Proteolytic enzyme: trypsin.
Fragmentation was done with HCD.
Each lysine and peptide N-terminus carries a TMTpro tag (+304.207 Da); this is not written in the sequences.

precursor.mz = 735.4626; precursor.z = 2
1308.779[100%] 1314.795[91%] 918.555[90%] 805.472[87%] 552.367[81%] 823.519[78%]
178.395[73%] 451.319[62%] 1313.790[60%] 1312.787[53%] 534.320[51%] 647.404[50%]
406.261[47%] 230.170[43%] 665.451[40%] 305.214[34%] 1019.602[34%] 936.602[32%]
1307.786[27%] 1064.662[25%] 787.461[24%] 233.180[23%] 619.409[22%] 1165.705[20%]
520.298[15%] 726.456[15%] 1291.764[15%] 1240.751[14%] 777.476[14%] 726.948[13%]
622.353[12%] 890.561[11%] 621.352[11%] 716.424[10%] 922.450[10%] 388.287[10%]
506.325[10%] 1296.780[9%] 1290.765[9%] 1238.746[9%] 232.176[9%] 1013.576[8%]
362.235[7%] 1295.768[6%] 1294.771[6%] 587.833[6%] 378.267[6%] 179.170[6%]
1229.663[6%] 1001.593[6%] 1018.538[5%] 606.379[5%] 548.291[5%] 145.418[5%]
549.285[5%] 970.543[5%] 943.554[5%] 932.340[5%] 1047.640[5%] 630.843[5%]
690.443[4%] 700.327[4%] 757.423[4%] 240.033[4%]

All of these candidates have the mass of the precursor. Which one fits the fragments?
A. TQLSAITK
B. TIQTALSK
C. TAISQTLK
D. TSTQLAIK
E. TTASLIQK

A: TQLSAITK.

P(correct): 99%
Ion assignments:
305.214 tag ion
378.267 a(1)
406.261 b(1)
451.319 y(1)
506.325 a(2)
534.320 b(2)
552.367 y(2)
619.409 a(3)
647.404 b(3)
665.451 y(3)
716.424 b(4)-H2O
726.456 parent-H2O 2+
726.948 parent-NH3 2+
777.476 a(5)
787.461 b(5)-H2O
805.472 b(5)
823.519 y(5)
890.561 a(6)
918.555 b(6)
936.602 y(6)
1001.593 b(7)-H2O
1019.602 b(7)
1047.640 y(7)-NH3
1064.662 y(7)